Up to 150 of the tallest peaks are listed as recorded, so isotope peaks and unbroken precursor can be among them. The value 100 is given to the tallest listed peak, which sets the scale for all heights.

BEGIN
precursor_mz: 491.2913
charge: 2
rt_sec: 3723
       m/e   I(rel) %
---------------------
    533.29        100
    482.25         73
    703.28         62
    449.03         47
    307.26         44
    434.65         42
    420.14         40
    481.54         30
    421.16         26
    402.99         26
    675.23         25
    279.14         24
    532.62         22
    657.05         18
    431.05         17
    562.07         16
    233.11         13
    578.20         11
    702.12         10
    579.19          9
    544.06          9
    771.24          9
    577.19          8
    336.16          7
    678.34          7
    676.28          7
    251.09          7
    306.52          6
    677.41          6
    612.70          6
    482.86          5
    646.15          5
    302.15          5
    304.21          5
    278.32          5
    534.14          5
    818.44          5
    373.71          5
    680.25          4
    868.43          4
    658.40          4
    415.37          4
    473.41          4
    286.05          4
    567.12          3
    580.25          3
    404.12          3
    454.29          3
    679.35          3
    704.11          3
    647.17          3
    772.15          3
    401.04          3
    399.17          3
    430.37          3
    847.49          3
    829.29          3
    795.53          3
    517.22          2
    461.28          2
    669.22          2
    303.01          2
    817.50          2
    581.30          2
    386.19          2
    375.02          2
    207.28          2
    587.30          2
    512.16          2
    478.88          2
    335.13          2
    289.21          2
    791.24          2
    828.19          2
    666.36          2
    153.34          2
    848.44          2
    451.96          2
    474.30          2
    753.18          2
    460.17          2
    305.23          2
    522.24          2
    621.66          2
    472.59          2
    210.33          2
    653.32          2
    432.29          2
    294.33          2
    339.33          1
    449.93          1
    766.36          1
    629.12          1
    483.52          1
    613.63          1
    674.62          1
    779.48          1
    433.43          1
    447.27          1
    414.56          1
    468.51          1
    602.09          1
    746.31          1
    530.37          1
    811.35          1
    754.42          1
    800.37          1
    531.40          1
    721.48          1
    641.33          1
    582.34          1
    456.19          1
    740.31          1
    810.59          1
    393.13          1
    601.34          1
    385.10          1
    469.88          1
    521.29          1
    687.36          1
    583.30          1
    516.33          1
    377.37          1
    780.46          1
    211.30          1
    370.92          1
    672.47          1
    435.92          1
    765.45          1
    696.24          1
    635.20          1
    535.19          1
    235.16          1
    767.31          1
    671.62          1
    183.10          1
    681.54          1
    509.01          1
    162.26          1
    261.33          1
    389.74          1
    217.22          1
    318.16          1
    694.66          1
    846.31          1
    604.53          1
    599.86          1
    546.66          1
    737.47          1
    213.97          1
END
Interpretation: YDGIILPGK[Label:13C(6)]
How sure: 99%
Also possible: nothing close
Mods: a heavy SILAC label on K9
Elemental formula: C40[13C]6H74N10O13
Theoretical neutral mass: 980.5638 Da
Precursor error: +4.3 ppm
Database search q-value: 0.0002
Measured neutral mass: 980.568 Da
Interpreted peaks:
mz,ion
533.29,y5+
482.25,precursor-H2O++
703.28,y7+
449.03,b4+
307.26,y3+
420.14,y4+
675.23,b6+
279.14,b2+
657.05,b6-H2O+
431.05,b4-H2O+
562.07,b5+
544.06,b5-H2O+
676.28,b6+ isotope
251.09,a2+
818.44,y8+
704.11,y7+ isotope
829.29,b8+
449.93,b4+ isotope

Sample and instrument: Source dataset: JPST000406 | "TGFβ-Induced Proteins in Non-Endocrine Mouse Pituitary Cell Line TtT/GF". The biological source of the sample is Mus musculus. Recorded for this sample: strain: TtT/GF; material: cultured cells; silac mix: vehicle (light) and SB431542 TGFβ receptor I inhibitor (heavy); fraction: fraction 9. Proteins were proteolysed with trypsin. Instrument used: LTQ Orbitrap. Fragment tolerance: 0.5 m/z.